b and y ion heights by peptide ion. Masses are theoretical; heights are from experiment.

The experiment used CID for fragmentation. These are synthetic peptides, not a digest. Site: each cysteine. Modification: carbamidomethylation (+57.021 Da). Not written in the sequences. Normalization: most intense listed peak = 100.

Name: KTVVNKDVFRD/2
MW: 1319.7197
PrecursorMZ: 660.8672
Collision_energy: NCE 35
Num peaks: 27
230.1499 5 b2
271.6685 3 b5^2
290.1459 3 y2
326.1585 2 y5^2
329.2183 8 b3
390.2060 3 y6^2
428.2867 8 b4
437.2143 11 y3
442.7636 2 b8^2
447.2274 7 y7^2
496.7616 16 y8^2
516.2979 6 b9^2
536.2827 61 y4
542.3297 5 b5
546.2958 66 y9^2
594.3484 46 b10^2
596.8196 100 y10^2
651.3097 97 y5
670.4246 8 b6
779.4046 18 y6
785.4516 16 b7
884.5200 5 b8
893.4476 41 y7
992.5160 37 y8
1031.5884 2 b9
1091.5844 17 y9
1192.6321 16 y10

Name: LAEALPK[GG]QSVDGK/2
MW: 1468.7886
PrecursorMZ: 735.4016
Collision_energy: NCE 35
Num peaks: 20
314.1711 4 b3
319.1612 2 y3
385.2082 12 b4
486.7591 14 y8^2
498.2922 14 b5
505.2617 4 y5
543.3011 5 y9^2
578.8196 3 y10^2
595.3450 1 b6
633.3203 3 y6
643.3409 7 y11^2
678.8595 5 y12^2
837.4828 2 b7
875.4581 2 y7
965.5414 2 b8
972.5109 100 y8
1085.5950 12 y9
1151.6418 2 b10
1156.6321 4 y10
1266.6688 4 b11

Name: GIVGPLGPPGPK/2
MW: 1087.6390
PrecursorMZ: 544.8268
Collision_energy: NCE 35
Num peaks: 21
171.1128 4 b2
270.1812 10 b3
301.1870 1 y3
327.2027 17 b4
381.7291 31 y8^2
398.2398 2 y4
410.2398 20 y9^2
424.2554 5 b5
459.7740 100 y10^2
495.2926 41 y5
516.3160 4 y11^2
537.3395 18 b6
552.3140 30 y6
594.3610 28 b7
665.3981 3 y7
691.4138 1 b8
762.4509 58 y8
788.4665 1 b9
819.4723 56 y9
845.4880 1 b10
918.5407 9 y10

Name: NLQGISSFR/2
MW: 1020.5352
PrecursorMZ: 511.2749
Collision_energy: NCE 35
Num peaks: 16
175.1190 3 y1
228.1343 28 b2
322.1874 7 y2
356.1928 31 b3
397.7114 25 y7^2
409.2194 19 y3
413.2143 10 b4
454.2534 16 y8^2
496.2514 66 y4
526.2984 24 b5
609.3355 11 y5
613.3304 10 b6
666.3569 87 y6
700.3624 1 b7
794.4155 100 y7
847.4308 4 b8

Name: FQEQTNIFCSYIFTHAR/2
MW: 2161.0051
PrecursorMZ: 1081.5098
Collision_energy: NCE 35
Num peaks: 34
383.2150 8 y3
405.1768 3 b3
484.2627 18 y4
533.2354 3 b4
631.3311 40 y5
634.2831 3 b5
651.3084 2 y10^2
744.4152 25 y6
748.3260 3 b6
764.8719 2 y12^2
815.3958 4 y13^2
861.4101 14 b7
879.4250 9 y14^2
907.4785 15 y7
943.9464 25 y15^2
958.9354 1 b15^2
994.5105 29 y8
1007.9756 1 y16^2
1008.4785 6 b8
1154.5411 42 y9
1168.5092 3 b9
1255.5413 2 b10
1301.6095 100 y10
1414.6936 20 y11
1418.6045 3 b11
1528.7366 21 y12
1531.6886 6 b12
1629.7842 17 y13
1678.7570 3 b13
1757.8428 3 y14
1779.8047 1 b14
1886.8854 3 y15
1916.8636 3 b15
1987.9008 4 b16

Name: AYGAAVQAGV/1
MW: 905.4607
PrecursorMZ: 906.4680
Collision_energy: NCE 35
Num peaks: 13
292.1292 1 b3
363.1663 3 b4
374.2034 11 y4
434.2034 11 b5
473.2718 6 y5
533.2719 39 b6
544.3090 6 y6
615.3461 5 y7
661.3304 57 b7
672.3675 16 y8
732.3675 100 b8
789.3890 48 b9
835.4308 6 y9

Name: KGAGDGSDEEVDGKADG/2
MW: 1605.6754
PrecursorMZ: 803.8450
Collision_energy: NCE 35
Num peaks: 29
390.1983 5 y4
429.2092 17 b5
447.2198 37 y5
562.2467 10 y6
573.2627 5 b7
580.7388 1 b12^2
589.7440 2 y12^2
647.2575 5 y13^2
661.3151 5 y7
673.2969 3 b14^2
675.7682 3 y14^2
688.2897 31 b8
708.8155 81 b15^2
711.2868 13 y15^2
739.7975 26 y16^2
766.3290 100 b16^2
790.3577 14 y8
817.3323 13 b9
919.4003 19 y9
946.3748 14 b10
1034.4272 4 y10
1045.4432 42 b11
1160.4702 80 b12
1178.4807 20 y12
1217.4917 24 b13
1293.5077 1 y13
1345.5867 7 b14
1350.5292 2 y14
1478.5878 5 y16

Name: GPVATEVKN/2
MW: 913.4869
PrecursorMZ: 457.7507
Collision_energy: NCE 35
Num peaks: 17
133.0608 9 y1
155.0815 20 b2
254.1499 31 b3
261.1557 27 y2
325.1870 27 b4
360.2242 28 y3
380.7136 5 y7^2
391.7240 7 b8^2
426.2347 27 b5
429.2400 37 y8^2
489.2667 24 y4
555.2773 14 b6
590.3144 79 y5
654.3457 42 b7
661.3515 100 y6
760.4199 23 y7
782.4407 55 b8

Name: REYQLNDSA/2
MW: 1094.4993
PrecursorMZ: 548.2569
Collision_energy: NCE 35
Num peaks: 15
177.0870 3 y2
286.1510 1 b2
292.1139 4 y3
402.7036 2 b6^2
406.1569 11 y4
449.2143 6 b3
460.2170 12 b7^2
503.7331 100 b8^2
519.2409 12 y5
577.2729 17 b4
647.2995 4 y6
690.3569 23 b5
804.3999 15 b6
810.3629 4 y7
919.4268 14 b7

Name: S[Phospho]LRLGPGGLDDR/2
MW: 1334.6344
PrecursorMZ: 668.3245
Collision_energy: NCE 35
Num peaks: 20
290.1459 34 y2
365.1799 1 y7^2
381.1889 2 b7^2
405.1729 1 y3
409.6996 4 b8^2
437.1908 6 b3
518.2569 2 y4
528.2833 23 y10^2
550.2749 7 b4
575.2784 100 y5
584.8253 79 y11^2
607.2963 4 b5
632.2998 3 y6
729.3526 5 y7
761.3705 1 b7
786.3741 10 y8
899.4581 10 y9
931.4761 1 b9
1046.5031 16 b10
1161.5300 6 b11

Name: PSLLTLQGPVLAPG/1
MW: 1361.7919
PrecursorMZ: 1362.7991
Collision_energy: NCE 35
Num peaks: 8
625.3920 2 b6
738.4145 3 y8
753.4505 9 b7
810.4720 3 b8
1006.5931 12 b10
1119.6772 31 b11
1190.7144 100 b12
1287.7671 4 b13